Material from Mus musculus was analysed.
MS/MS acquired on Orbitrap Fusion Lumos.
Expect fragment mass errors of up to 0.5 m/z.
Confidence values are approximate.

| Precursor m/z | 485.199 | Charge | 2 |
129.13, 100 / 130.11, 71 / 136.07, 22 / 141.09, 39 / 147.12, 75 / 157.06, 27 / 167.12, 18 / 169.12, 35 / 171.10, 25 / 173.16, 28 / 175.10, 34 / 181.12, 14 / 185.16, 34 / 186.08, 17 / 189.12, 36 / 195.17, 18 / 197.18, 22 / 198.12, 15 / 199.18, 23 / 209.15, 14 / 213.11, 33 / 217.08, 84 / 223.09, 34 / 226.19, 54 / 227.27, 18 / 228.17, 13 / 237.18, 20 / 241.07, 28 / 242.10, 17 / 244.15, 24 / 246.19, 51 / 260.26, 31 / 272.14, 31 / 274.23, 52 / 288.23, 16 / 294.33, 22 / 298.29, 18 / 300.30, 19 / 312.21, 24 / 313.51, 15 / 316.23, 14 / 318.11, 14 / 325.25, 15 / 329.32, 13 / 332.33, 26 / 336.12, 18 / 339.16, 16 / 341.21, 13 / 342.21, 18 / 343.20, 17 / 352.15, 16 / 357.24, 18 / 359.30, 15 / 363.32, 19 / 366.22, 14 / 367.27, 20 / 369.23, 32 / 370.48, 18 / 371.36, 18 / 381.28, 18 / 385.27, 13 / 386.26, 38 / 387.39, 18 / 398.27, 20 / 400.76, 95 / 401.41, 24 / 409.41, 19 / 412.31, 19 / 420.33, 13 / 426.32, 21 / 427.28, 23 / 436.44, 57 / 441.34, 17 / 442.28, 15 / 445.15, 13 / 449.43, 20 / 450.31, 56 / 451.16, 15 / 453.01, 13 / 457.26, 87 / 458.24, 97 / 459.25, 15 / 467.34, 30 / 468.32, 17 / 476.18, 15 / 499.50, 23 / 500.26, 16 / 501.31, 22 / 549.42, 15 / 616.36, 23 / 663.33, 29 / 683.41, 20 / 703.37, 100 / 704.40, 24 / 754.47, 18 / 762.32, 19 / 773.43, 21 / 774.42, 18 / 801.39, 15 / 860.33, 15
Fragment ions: 147.12 is y1 +K, 260.26 is y2 +L, 427.28 is y3 +S(+79.97), 801.39 is y7, 169.12 is b2 +AP, 129.13 is y1-H2O, 329.32 is y3-H3PO4, 386.26 is y4-H3PO4, 501.31 is y5-H3PO4, 616.36 is y6-H3PO4, 703.37 is y7-H3PO4, 141.09 is a2, 436.44 is parent-H3PO4^2, 476.18 is parent-H2O^2, 704.40 is y7-H3PO4 13C
Match: APSDDGS(+79.97)LK
Conf.: good
Mods: phosphorylation on S7
Formula: C36H61N10O19P
Monoisotopic mass: 968.3852 Da
Bonds covered: 4 of 8
Source protein: Unconventional myosin-XVIIIa (Myo18a, Q9JMH9)
Location: 1992-2000
Organism: Mus musculus
Stretches of unproven order: A1-P2, S3-G6